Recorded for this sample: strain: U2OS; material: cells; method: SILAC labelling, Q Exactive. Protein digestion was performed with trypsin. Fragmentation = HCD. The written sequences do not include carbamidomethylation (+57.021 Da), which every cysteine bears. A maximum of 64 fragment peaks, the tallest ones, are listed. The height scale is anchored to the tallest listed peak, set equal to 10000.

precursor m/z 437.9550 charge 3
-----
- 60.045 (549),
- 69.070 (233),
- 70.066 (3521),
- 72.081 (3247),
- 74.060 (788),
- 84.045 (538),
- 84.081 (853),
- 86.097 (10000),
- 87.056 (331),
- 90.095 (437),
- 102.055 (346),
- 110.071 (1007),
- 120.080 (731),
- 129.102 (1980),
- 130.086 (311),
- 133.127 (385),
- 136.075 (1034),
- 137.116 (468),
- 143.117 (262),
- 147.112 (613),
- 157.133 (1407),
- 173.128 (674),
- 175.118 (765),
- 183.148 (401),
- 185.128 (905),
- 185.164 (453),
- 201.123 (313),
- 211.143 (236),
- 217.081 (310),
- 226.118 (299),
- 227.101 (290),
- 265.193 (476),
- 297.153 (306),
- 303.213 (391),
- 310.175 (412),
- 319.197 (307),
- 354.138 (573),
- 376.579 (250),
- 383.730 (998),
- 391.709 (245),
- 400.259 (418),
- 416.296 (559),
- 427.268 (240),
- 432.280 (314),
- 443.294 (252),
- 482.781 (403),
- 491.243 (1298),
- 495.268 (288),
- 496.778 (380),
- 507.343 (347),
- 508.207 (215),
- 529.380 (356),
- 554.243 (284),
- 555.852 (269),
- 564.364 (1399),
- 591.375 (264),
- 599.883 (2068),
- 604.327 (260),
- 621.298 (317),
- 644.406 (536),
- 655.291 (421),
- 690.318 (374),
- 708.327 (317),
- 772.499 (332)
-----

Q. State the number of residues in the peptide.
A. Length: 11 residues.

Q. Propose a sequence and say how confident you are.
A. LANKLKDIIKR (0.99)

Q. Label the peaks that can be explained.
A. immonium K-NH3 84.081, immonium L/I 86.097, immonium N 87.056, a2 157.133, y1 175.118, b2 185.128, y4²⁺ 265.193, y2 303.213, y9³⁺ 376.579, y10³⁺ 400.259, y3 416.296, b4 427.268, prec-NH3³⁺ 432.280, y7²⁺ 443.294, y8²⁺ 507.343, y4 529.380, y9-NH3²⁺ 555.852, y9²⁺ 564.364, y10-NH3²⁺ 591.375, y10²⁺ 599.883, y5 644.406, y6 772.499